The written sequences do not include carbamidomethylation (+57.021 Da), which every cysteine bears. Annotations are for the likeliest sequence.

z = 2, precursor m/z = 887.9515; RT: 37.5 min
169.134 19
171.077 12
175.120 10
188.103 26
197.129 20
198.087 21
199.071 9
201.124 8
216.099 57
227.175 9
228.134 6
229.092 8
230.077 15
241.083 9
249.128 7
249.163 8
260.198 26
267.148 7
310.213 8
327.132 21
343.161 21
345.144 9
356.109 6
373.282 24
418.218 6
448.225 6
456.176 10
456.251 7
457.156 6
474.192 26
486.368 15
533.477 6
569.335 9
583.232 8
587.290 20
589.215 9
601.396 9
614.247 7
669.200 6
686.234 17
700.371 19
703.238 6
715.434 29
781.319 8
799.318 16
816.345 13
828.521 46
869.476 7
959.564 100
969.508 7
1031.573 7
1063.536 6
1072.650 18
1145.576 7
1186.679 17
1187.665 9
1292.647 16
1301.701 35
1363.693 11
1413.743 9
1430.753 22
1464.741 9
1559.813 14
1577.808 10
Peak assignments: 260.198 = y2 +LK, 373.282 = y3 +I, 486.368 = y4 +I, 601.396 = y5 +D, 715.434 = y6 +N, 828.521 = y7 +L, 959.564 = y8 +M, 1072.650 = y9 +I, 1186.679 = y10 +N, 1301.701 = y11 +D, 1430.753 = y12 +E, 1559.813 = y13 +E, 216.099 = b2 +NT, 345.144 = b3 +E, 474.192 = b4 +E, 589.215 = b5 +D, 816.345 = b7 +NI, 1413.743 = y12-NH3, 198.087 = b2-H2O, 199.071 = b2-NH3, 327.132 = b3-H2O, 456.176 = b4-H2O, 457.156 = b4-NH3, 686.234 = b6-NH3, 799.318 = b7-NH3, 188.103 = a2, 227.175 = int. II, 228.134 = int. NI, 230.077 = int. DN, 343.161 = int. DNI
Best candidate: NTEEDNIMLNDIILK, probability 99%
Mods: none | Elemental formula: C75H127N19O28S | Calculated mass: 1773.8819 Da | Precursor error: +3.7 ppm | Explained intensity: 67% | Bonds covered: 12 of 14 | Neutral mass: 1773.888 Da | Order taken from the database: N1-T2, L14-K15

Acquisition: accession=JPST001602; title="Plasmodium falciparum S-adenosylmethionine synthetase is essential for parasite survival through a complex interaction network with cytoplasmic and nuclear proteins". The sample: organism: Plasmodium falciparum; strain: NF54; extract: streptavidin pull-down of biotinylated proteins; method: nanoLC-MS/MS Orbitrap Exploris 480 DDA positive mode. Digestion was done with trypsin. Dissociation method: HCD.